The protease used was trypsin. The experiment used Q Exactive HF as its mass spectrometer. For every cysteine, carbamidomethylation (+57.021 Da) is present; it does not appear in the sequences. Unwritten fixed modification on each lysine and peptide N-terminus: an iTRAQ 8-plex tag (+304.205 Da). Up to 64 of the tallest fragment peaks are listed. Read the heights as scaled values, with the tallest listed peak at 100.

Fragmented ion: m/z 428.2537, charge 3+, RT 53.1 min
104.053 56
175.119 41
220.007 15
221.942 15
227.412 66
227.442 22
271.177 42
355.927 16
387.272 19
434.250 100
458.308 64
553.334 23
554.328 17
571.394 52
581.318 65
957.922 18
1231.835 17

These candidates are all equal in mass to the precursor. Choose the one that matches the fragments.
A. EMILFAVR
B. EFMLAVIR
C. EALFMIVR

B, namely EFMLAVIR. Matched b and y ions: 2 for A, 5 for B and 3 for C.

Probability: 99%
Peak labels:
104.053 → immonium M
175.119 → y1
271.177 → y2-17
387.272 → y3
458.308 → y4
553.334 → a2
571.394 → y5
581.318 → b2